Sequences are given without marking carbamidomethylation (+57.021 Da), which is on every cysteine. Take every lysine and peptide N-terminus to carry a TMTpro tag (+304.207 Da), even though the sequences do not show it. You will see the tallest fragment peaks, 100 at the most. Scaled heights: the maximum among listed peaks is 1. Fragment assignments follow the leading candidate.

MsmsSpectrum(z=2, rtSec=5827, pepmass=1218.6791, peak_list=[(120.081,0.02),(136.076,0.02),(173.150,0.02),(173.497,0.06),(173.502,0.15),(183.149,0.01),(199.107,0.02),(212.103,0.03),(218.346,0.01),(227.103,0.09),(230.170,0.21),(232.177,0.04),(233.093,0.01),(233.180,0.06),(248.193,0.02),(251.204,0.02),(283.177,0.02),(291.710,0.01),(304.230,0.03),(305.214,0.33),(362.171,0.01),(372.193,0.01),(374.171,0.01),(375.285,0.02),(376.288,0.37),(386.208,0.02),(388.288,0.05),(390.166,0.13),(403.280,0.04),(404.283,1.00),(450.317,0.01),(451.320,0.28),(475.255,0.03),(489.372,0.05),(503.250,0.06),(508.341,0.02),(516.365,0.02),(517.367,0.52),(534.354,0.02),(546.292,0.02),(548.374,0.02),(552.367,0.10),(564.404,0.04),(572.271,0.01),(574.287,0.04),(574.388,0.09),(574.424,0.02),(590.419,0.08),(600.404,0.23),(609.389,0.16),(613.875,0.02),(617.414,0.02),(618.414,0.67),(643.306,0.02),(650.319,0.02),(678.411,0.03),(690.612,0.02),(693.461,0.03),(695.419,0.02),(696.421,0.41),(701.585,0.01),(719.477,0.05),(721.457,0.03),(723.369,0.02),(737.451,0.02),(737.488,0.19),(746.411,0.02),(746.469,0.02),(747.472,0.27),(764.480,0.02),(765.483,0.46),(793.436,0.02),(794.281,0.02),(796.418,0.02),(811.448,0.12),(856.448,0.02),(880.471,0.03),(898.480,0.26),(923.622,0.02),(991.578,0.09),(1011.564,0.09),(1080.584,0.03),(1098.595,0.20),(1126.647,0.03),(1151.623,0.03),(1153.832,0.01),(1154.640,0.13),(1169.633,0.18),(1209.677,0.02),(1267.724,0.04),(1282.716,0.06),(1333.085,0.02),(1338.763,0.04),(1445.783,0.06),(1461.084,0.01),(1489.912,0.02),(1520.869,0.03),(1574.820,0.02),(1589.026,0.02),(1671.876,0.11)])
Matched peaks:
404.283 → b1
618.414 → b3
517.367 → b2
765.483 → b4
696.421 → y4
376.288 → a1
305.214 → cleaved tag
451.320 → y1
747.472 → b4-H2O
898.480 → y6
600.404 → b3-H2O
1098.595 → y8
737.488 → a4
1169.633 → y9
609.389 → y3
1154.640 → b7
390.166 → internal PEY
811.448 → y5
1671.876 → y13
552.367 → y2
991.578 → b6
227.103 → internal PE
1011.564 → y7
590.419 → a3
503.250 → internal PEYI
1445.783 → y11
1282.716 → y10
489.372 → a2
1267.724 → b8
574.287 → internal PEYIA
1338.763 → b9
880.471 → y6-H2O
678.411 → y4-H2O
1151.623 → y9-H2O
1520.869 → b11-H2O
1126.647 → a7
1080.584 → y8-H2O
1209.677 → parent-H2O 2+
199.107 → internal PE-CO
136.076 → immonium Y
120.081 → immonium F
793.436 → y5-H2O
1574.820 → y12
534.354 → y2-H2O
374.171 → internal FPE
Top hit: VLTFPEYIASLSDSGTK, 99%
Modified residues: only the fixed ones | Chemical formula: C99[13C]14H180N20[15N]4O34 | Monoisotopic mass: 2435.3445 Da | Precursor error: -0.3 ppm | Intensity explained: 81% | Bonds covered: 16 of 16 | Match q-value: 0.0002 | From protein: RCG46046 (Astn1, A6ID38) | Neutral mass: 2435.344 Da

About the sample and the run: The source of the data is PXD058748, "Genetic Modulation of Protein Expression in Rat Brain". The sample analysed here came from Rattus norvegicus. Sample conditions: material: whole brain. The proteins had been digested by trypsin. The mass spectrometer used was Orbitrap Fusion, with HCD as the fragmentation method.